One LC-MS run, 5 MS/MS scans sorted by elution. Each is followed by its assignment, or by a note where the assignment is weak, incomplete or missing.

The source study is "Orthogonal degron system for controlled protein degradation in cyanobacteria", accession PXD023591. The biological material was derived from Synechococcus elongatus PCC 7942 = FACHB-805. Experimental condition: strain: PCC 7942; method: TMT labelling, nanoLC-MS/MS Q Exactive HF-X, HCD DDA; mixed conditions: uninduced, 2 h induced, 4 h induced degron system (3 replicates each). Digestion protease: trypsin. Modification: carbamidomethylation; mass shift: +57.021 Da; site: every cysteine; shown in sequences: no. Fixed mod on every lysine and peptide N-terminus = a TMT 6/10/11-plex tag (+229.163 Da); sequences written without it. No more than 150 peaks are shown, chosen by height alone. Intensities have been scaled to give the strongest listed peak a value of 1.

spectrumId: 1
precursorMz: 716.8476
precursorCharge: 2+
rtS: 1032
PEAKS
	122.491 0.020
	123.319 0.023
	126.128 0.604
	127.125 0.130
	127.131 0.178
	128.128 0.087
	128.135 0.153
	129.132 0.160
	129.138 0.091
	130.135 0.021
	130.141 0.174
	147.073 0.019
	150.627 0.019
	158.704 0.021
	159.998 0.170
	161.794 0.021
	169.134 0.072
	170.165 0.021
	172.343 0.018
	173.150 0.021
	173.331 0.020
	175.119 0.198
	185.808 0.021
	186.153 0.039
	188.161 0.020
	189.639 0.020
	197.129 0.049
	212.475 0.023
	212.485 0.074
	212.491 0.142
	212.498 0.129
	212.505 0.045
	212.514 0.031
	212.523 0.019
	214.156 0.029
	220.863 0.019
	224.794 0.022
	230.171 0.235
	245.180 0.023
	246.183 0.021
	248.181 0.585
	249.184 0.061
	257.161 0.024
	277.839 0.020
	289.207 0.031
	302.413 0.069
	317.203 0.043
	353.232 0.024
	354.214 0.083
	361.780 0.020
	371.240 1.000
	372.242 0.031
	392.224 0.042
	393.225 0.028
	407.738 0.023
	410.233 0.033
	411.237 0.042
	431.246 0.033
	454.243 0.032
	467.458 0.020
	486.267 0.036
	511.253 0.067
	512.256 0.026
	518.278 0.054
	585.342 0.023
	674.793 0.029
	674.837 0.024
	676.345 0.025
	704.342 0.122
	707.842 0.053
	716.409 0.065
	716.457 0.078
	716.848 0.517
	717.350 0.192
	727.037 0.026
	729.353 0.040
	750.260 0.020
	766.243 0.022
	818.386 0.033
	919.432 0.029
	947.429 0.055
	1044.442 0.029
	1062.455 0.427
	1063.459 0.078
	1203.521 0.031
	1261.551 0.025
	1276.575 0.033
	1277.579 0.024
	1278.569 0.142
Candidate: SNSGEGGEDPVR 0.99
Precursor error: +0.9 ppm; Intensity explained: 66%; Bond coverage: 8 of 11; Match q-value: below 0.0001; Stretches of unproven order: G4-E5, P10-V11
Marked peaks: 126.13 tag reporter, 127.13 tag reporter, 127.13 tag reporter, 128.13 tag reporter, 128.14 tag reporter, 129.13 tag reporter, 129.14 tag reporter, 130.14 tag reporter, 130.14 tag reporter, 169.13 int. PV-CO, 175.12 y1, 197.13 int. PV, 230.17 cleaved tag, 257.16 y2-NH3, 289.21 a1, 317.20 b1, 353.23 y3-H2O, 354.21 y3-NH3, 371.24 y3, 372.24 y3 M+1, 431.25 b2, 486.27 y4, 518.28 b3, 676.35 a5, 704.34 b5, 707.84 prec-H2O^2+, 716.85 prec^2+, 717.35 prec^2+ M+1, 729.35 y7, 818.39 b7, 919.43 a8, 947.43 b8, 1044.44 b9-H2O, 1062.46 b9, 1063.46 b9 M+1

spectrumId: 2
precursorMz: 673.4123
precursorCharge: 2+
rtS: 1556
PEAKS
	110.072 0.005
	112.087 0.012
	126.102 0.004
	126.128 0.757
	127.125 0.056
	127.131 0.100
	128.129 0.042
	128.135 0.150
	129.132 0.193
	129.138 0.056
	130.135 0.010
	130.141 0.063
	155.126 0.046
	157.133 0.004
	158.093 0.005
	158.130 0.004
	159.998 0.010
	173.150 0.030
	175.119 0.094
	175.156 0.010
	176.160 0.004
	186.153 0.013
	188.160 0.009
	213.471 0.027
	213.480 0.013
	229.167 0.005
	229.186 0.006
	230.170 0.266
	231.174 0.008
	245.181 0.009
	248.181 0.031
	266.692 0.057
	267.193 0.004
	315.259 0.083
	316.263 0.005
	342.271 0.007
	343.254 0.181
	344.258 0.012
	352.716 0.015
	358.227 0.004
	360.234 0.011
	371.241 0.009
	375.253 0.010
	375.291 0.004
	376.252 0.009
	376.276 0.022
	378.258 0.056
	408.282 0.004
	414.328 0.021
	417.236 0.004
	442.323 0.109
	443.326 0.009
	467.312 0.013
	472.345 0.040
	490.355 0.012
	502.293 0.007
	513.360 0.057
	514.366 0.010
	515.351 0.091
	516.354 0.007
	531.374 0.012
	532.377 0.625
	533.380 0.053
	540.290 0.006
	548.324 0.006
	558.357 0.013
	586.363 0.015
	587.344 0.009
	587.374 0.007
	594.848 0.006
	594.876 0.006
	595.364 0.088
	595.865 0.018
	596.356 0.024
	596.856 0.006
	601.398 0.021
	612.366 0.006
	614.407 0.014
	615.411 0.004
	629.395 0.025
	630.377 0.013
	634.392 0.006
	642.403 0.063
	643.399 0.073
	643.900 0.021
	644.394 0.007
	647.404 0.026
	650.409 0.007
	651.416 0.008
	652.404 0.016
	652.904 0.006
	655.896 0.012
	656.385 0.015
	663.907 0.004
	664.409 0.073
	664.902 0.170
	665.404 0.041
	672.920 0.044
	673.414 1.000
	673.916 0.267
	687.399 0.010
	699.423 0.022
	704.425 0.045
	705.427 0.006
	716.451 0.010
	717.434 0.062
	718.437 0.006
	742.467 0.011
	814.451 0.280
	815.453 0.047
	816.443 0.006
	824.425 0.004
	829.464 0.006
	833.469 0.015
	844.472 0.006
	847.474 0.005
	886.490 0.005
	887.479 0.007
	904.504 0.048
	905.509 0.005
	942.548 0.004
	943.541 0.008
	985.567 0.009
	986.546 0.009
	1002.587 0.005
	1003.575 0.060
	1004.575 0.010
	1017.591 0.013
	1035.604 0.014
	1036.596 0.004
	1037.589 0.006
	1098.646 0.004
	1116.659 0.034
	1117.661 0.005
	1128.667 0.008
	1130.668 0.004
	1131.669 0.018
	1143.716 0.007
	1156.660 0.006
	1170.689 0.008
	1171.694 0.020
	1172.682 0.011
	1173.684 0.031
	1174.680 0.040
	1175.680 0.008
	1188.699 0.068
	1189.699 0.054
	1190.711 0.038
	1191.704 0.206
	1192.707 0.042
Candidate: LGDPTTRK 0.30
Marked peaks: 112.09 immonium R-NH3, 126.13 tag reporter, 127.13 tag reporter, 127.13 tag reporter, 128.13 tag reporter, 128.14 tag reporter, 129.13 tag reporter, 129.14 tag reporter, 130.14 tag reporter, 130.14 tag reporter, 230.17 cleaved tag, 231.17 cleaved tag M+1, 315.26 a1, 316.26 a1 M+1, 343.25 b1, 344.26 b1 M+1, 376.28 y1, 502.29 y7^2+, 514.37 y2-H2O, 515.35 y2-NH3, 516.35 y2-NH3 M+1, 532.38 y2, 533.38 y2 M+1, 615.41 y3-H2O, 664.41 prec-H2O^2+, 664.90 prec-NH3^2+, 665.40 prec-NH3^2+ M+1, 673.41 prec^2+, 673.92 prec^2+ M+1, 814.45 b6, 815.45 b6 M+1, 985.57 y7-H2O, 986.55 y7-NH3, 1003.58 y7, 1004.58 y7 M+1

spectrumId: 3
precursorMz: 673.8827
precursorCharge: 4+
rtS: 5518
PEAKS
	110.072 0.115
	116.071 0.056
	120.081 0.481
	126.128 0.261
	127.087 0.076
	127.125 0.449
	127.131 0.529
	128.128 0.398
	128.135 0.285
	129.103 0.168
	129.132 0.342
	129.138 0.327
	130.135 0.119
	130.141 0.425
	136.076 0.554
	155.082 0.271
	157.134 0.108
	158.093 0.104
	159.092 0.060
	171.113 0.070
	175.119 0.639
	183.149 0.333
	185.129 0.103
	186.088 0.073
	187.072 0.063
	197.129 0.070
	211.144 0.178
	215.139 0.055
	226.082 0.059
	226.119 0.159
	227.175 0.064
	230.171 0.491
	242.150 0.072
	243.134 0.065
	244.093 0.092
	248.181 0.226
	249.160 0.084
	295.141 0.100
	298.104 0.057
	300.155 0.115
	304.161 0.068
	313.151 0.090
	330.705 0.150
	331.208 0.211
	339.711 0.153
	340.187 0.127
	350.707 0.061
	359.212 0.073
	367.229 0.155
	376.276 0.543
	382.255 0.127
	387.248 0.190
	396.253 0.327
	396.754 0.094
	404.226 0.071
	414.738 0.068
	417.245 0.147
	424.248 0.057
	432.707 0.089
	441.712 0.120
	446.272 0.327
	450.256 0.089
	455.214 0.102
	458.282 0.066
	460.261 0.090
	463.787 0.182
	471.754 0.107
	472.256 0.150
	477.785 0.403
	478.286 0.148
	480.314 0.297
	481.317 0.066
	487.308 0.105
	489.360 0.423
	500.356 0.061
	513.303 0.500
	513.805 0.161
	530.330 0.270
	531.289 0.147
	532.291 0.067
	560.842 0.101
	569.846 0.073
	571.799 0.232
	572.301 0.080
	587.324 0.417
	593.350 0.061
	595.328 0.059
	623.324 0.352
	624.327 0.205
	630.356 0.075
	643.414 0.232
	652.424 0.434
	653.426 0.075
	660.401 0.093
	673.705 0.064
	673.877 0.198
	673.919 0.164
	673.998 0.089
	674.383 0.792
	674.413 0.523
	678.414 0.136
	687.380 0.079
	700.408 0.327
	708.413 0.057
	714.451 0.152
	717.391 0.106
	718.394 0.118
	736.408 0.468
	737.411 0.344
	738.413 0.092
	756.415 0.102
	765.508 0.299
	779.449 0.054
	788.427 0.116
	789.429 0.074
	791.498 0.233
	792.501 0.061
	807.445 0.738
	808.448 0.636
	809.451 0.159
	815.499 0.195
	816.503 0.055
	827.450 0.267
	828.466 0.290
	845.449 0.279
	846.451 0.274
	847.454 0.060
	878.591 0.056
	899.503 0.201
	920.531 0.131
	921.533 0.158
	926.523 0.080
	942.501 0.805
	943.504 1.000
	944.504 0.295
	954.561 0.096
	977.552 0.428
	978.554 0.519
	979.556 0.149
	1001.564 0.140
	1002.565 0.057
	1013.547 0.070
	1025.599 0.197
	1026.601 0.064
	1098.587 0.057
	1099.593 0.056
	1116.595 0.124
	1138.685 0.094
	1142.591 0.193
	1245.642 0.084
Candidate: HLPTLYALVPLEDGETAILLER 0.99
Precursor error: -1.2 ppm; Intensity explained: 37%; Bond coverage: 17 of 21; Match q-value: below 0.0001; Stretches of unproven order: P3-T4, V9-L11, G14-E15
Marked peaks: 110.07 immonium H, 126.13 tag reporter, 127.13 tag reporter, 127.13 tag reporter, 128.13 tag reporter, 128.14 tag reporter, 129.13 tag reporter, 129.14 tag reporter, 130.14 tag reporter, 130.14 tag reporter, 136.08 immonium Y, 158.09 y1-NH3, 175.12 y1, 230.17 cleaved tag, 304.16 y2, 330.71 b4-H2O^2+, 339.71 b4^2+, 340.19 int. PLE, 367.23 b1, 387.25 b5-H2O^2+, 396.25 b5^2+, 396.75 b5^2+ M+1, 417.25 y3, 455.21 int. PLED, 477.79 b6^2+, 478.29 b6^2+ M+1, 480.31 b2, 481.32 b2 M+1, 513.30 b7^2+, 513.81 b7^2+ M+1, 530.33 y4, 560.84 b8-H2O^2+, 569.85 b8^2+, 623.32 y11^2+, 643.41 y5, 660.40 b4-H2O, 678.41 b4, 714.45 y6, 791.50 b5, 792.50 b5 M+1, 815.50 y7, 816.50 y7 M+1, 926.52 y8-H2O, 954.56 b6, 1001.56 y9, 1002.57 y9 M+1, 1025.60 b7, 1026.60 b7 M+1, 1098.59 y10-H2O, 1099.59 y10-H2O M+1, 1116.60 y10, 1138.69 b8, 1245.64 y11
Likely also present: ETYLALGVPGASVAEGVR (3+), giving 331.21 y3, 460.26 b2, 531.29 y5, 630.36 y6, 717.39 y7, 736.41 b4, 788.43 y8, 807.45 b5, 845.45 y9, 920.53 b6, 942.50 y10, 977.55 b7

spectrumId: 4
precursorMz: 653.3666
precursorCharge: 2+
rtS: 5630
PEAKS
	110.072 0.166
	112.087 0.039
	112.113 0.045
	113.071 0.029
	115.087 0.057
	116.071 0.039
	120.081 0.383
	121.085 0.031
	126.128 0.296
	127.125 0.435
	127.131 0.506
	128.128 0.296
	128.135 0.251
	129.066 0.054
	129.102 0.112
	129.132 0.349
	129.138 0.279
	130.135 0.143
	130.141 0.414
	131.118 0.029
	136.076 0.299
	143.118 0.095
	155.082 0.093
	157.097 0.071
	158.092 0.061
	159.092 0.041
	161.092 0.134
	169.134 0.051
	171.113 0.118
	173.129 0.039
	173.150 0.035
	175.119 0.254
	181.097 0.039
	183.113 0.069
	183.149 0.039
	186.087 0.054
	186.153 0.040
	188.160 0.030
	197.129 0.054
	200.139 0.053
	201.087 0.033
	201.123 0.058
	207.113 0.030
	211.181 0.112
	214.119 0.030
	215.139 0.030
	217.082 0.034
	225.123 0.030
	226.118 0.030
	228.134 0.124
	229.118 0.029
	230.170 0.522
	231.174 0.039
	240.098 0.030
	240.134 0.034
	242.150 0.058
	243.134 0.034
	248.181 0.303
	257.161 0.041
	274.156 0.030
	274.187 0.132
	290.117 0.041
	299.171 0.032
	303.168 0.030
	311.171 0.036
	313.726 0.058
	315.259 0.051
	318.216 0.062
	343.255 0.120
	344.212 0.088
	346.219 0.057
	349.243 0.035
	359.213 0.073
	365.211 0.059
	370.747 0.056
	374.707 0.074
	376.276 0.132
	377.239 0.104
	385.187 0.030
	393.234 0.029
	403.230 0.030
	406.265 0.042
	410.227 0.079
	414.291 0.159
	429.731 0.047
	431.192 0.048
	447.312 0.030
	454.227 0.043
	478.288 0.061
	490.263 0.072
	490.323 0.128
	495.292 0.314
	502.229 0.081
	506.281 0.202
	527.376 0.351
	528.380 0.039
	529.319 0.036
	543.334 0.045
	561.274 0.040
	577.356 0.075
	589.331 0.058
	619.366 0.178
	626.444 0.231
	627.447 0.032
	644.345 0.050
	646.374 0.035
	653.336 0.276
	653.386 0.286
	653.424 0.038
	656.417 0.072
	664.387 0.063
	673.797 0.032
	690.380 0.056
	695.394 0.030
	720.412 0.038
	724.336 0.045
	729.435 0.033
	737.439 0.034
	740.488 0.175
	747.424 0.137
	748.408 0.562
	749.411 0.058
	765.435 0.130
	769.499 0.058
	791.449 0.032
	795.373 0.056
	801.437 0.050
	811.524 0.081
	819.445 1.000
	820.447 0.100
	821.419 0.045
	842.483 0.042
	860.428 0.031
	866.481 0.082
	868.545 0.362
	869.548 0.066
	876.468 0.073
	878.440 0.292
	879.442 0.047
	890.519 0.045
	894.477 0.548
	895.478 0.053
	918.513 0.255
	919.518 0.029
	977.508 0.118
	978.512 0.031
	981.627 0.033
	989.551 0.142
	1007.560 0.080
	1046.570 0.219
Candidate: FELEAVAGVAA 0.99
Precursor error: +0.6 ppm; Intensity explained: 43%; Bond coverage: 9 of 10; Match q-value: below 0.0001; Stretches of unproven order: none
Marked peaks: 120.08 immonium F, 121.09 immonium F M+1, 126.13 tag reporter, 127.13 tag reporter, 127.13 tag reporter, 128.13 tag reporter, 128.14 tag reporter, 129.13 tag reporter, 129.14 tag reporter, 130.14 tag reporter, 130.14 tag reporter, 161.09 y2, 228.13 int. VAG, 230.17 cleaved tag, 231.17 cleaved tag M+1, 242.15 y3-H2O, 299.17 y4-H2O, 349.24 a1, 377.24 b1, 478.29 a2, 506.28 b2, 619.37 b3, 720.41 a4, 748.41 b4, 749.41 b4 M+1, 791.45 a5, 801.44 b5-H2O, 819.45 b5, 820.45 b5 M+1, 890.52 a6, 918.51 b6, 919.52 b6 M+1, 989.55 b7, 1046.57 b8

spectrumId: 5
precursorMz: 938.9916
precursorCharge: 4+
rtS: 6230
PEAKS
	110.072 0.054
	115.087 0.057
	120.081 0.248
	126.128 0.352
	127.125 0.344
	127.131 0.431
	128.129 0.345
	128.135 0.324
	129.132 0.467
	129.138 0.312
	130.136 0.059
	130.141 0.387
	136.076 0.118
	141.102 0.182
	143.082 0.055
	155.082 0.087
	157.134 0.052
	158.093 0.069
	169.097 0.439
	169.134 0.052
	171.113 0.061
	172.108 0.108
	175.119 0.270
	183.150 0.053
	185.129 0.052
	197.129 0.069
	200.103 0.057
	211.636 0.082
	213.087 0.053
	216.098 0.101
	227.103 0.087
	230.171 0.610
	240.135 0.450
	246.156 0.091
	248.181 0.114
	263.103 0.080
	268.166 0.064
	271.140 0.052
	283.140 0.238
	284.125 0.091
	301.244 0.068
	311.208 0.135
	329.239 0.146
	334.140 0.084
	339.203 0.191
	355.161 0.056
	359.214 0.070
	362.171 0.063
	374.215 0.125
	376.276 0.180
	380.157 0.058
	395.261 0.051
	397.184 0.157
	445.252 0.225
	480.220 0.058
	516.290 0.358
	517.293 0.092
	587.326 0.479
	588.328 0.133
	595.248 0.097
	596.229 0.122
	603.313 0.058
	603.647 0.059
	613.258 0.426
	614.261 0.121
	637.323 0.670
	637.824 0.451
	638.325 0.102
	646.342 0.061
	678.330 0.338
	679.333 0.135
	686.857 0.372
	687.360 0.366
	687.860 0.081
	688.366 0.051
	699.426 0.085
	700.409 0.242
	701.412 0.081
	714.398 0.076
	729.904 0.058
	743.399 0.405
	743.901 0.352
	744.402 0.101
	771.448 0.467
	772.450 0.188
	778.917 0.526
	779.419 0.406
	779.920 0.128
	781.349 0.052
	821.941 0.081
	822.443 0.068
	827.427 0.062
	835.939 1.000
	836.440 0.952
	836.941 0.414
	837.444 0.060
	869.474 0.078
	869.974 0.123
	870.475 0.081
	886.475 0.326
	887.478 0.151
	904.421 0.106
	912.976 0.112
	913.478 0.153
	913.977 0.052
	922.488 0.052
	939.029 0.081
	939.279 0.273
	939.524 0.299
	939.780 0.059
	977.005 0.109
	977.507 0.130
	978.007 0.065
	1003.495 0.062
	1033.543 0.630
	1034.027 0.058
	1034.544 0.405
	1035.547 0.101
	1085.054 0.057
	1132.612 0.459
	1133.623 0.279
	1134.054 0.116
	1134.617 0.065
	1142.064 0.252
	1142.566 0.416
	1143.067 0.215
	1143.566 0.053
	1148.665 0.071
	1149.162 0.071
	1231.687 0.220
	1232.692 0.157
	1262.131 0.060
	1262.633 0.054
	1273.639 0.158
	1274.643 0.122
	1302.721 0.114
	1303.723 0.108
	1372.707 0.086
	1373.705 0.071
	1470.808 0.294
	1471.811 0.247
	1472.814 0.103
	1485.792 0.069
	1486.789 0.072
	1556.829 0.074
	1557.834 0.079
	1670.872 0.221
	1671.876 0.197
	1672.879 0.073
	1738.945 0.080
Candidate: VWGDRSEVDVIANPGQNTDPAAVVFDAIAAAQAR 0.99
Precursor error: +6.7 ppm; Intensity explained: 84%; Bond coverage: 23 of 33; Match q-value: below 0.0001; Stretches of unproven order: W2-D9, P14-G15, T18-D19, P20-A21
Marked peaks: 115.09 int. AA-CO, 120.08 immonium F, 126.13 tag reporter, 127.13 tag reporter, 127.13 tag reporter, 128.13 tag reporter, 128.14 tag reporter, 129.13 tag reporter, 129.14 tag reporter, 130.14 tag reporter, 130.14 tag reporter, 141.10 int. PA-CO, 143.08 int. AA, 155.08 int. PG, 157.13 int. IA-CO, 158.09 y1-NH3, 169.10 int. PA, 171.11 int. AV, 172.11 int. AQ-CO, 175.12 y1, 185.13 int. IA, 200.10 int. AQ, 213.09 int. DP, 216.10 int. NT, 230.17 cleaved tag, 240.14 int. PAA, 246.16 y2, 263.10 int. FD, 271.14 int. AAQ, 283.14 int. ANP, 284.13 int. DPA, 301.24 a1, 329.24 b1, 334.14 int. FDA, 339.20 int. PAAV, 355.16 int. DPAA, 362.17 int. VFD, 374.22 y3, 397.18 int. NPGQ, 445.25 y4, 516.29 y5, 517.29 y5 M+1, 587.33 y6, 588.33 y6 M+1, 613.26 int. PGQNTD, 614.26 int. PGQNTD M+1, 637.32 b9^2+, 637.82 b9^2+ M+1, 638.33 b9^2+ M+2, 686.86 b10^2+, 687.36 b10^2+ M+1, 687.86 b10^2+ M+2, 688.37 b10^2+ M+3, 700.41 y7, 701.41 y7 M+1, 743.40 b11^2+, 743.90 b11^2+ M+1, 744.40 b11^2+ M+2, 771.45 y8, 772.45 y8 M+1, 778.92 b12^2+, 779.42 b12^2+ M+1, 779.92 b12^2+ M+2, 827.43 b13-NH3^2+, 835.94 b13^2+, 836.44 b13^2+ M+1, 836.94 b13^2+ M+2, 837.44 b13^2+ M+3, 886.48 y9, 887.48 y9 M+1, 912.98 b15^2+, 913.48 b6-NH3, 977.01 b16^2+, 977.51 b16^2+ M+1, 978.01 b16^2+ M+2, 1033.54 y10, 1034.03 b17^2+, 1034.54 y10 M+1, 1035.55 y10 M+2, 1132.61 y11, 1133.62 y11 M+1, 1134.62 y11 M+2, 1142.06 b19^2+, 1142.57 b19^2+ M+1, 1143.07 b19^2+ M+2, 1143.57 b19^2+ M+3, 1231.69 y12, 1232.69 y12 M+1, 1273.64 b9, 1274.64 b9 M+1, 1302.72 y13, 1303.72 y13 M+1, 1372.71 b10, 1373.71 b10 M+1, 1470.81 y15, 1471.81 y15 M+1, 1472.81 y15 M+2, 1485.79 b11, 1486.79 b11 M+1, 1556.83 b12, 1557.83 b12 M+1, 1670.87 b13, 1671.88 b13 M+1, 1672.88 b13 M+2